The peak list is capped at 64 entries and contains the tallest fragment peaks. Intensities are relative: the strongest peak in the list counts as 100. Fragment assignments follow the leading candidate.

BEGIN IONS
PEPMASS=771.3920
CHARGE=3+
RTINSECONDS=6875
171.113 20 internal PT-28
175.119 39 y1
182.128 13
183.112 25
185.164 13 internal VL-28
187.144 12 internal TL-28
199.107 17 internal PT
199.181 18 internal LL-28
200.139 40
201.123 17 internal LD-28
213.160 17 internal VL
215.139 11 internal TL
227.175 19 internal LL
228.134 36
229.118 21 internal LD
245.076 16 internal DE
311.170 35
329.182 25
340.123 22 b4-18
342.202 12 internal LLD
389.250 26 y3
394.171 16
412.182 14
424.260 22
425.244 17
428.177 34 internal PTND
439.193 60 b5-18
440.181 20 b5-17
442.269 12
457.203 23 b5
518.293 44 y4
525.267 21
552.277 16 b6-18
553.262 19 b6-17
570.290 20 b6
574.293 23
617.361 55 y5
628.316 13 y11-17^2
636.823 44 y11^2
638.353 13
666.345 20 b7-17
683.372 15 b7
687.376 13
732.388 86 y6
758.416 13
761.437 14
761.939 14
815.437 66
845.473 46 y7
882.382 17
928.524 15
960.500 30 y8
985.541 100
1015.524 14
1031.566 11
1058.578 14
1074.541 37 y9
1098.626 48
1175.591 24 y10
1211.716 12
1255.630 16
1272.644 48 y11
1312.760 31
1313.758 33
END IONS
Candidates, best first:
1. EGGNVLLLDEPTNDLDVETLR [0.50]
2. EGGNVILLDEPTNDLDVETLR [0.50]
Mass alone cannot separate the I and L versions.
Probable co-eluting peptide: QVTILGLGALGEAAAR (2+), giving b2 228.134, b3 329.182, b4 442.269, y6 574.293, y7 687.376, y8 758.416, y9 815.437, y10 928.524, y11 985.541, y12 1098.626, y13 1211.716, y14 1312.760

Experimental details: Species listed for the study: Alteromonas macleodii and Ruegeria pomeroyi DSS-3. Experimental condition: strain: DSS-3; material: cells; medium: acetate. The protease used was trypsin. The experiment used Orbitrap Fusion as its mass spectrometer.